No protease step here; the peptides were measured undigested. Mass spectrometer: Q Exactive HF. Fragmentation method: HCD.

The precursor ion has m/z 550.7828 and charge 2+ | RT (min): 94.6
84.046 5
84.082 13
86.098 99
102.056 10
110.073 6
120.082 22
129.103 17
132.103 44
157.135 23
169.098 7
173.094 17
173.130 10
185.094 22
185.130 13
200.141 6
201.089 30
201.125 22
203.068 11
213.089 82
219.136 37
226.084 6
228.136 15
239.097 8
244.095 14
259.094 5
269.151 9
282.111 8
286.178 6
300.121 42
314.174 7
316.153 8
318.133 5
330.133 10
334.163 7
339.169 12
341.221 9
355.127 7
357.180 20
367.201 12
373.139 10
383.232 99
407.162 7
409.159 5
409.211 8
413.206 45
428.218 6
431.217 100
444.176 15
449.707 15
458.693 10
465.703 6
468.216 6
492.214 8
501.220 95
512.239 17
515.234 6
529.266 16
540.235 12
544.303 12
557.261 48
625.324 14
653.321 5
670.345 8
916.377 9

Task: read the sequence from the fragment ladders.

Given a precursor m/z of 550.7828 and a charge of 2+, the neutral mass equals 1099.551 Da.

Stepping through the y ions from the C-terminus, beginning from water plus a proton (19.018):
y1 132.103: +113.085 = L/I
y2 219.136: +87.033 = S
y3 334.163: +115.027 = D
y4 431.217: +97.054 = P
y5 544.303: +113.086 = L/I
Interval from the last y ion to the full peptide (MH+): 556.26 = residues left unassigned

b series, read from the N-terminus, beginning at a proton (1.007):
b2 201.089: +200.082 = a gap consistent with A + E, or C + P
b3 330.133: +129.044 = E
b4 444.176: +114.043 = N
b5 557.261: +113.085 = L/I
b6 670.345: +113.084 = L/I

Reading, N- to C-terminus: [200.082]ENLLPDSL (unresolved stretches are given as masses). Mass does not tell L from I, so L stands for either.

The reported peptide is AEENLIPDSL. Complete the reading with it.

Gap 200.082 -> AE (200.080)
Calculated mass 1099.540 Da; observed 1099.551 Da.

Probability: 99%
Fragment ions: 132.103 [y1], 219.136 [y2], 334.163 [y3], 431.217 [y4], 544.303 [y5], 201.089 [b2], 330.133 [b3], 444.176 [b4], 557.261 [b5], 670.345 [b6], 201.125 [y2-18], 316.153 [y3-18], 413.206 [y4-18], 540.235 [b5-17], 653.321 [b6-17], 173.094 [a2], 529.266 [a5], 185.094 [int. PD-28], 200.141 [int. NL-28], 203.068 [int. DS], 213.089 [int. PD], 226.084 [int. EN-18], 228.136 [int. NL], 244.095 [int. EN], 259.094 [int. EE], 282.111 [int. PDS-18], 300.121 [int. PDS], 339.169 [int. ENL-18], 341.221 [int. NLI], 355.127 [int. EEN-18], 357.180 [int. ENL], 373.139 [int. EEN], 84.046 [immonium E-18], 86.098 [immonium L/I], 102.056 [immonium E]